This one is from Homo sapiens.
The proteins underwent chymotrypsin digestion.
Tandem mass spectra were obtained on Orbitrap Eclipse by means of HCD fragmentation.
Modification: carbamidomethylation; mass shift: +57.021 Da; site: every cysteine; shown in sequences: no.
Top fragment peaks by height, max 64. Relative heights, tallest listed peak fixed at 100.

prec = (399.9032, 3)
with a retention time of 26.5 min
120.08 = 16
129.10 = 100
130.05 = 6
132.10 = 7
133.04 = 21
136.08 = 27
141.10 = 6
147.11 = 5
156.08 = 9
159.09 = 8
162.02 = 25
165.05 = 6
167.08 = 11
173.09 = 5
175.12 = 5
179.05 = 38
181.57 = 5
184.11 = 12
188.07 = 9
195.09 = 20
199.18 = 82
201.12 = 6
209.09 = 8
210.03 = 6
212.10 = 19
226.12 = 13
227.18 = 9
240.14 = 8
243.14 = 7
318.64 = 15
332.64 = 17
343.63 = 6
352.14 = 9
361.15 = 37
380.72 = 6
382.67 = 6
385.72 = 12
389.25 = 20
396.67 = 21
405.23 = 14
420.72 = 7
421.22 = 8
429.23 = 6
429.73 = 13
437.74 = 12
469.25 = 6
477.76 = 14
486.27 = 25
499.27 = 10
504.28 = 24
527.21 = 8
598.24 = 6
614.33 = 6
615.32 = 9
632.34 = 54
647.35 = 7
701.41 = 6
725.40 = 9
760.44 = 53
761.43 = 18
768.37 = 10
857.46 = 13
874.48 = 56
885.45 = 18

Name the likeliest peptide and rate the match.
LIPNKQDRTL (confidence 99%)

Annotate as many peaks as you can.
132.10 -> y1; 199.18 -> a2; 227.18 -> b2; 380.72 -> y6²⁺; 389.25 -> y3; 405.23 -> b7²⁺; 429.23 -> y7-NH3²⁺; 437.74 -> y7²⁺; 477.76 -> y8-NH3²⁺; 486.27 -> y8²⁺; 504.28 -> y4; 614.33 -> y5-H2O; 615.32 -> y5-NH3; 632.34 -> y5; 760.44 -> y6; 857.46 -> y7-NH3; 874.48 -> y7

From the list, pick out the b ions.
b2 and b7.

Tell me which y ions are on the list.
y1, y3, y4, y5, y6, y7 and y8.

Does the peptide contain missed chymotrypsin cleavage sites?
Missed cleavage count: 1; located after L1.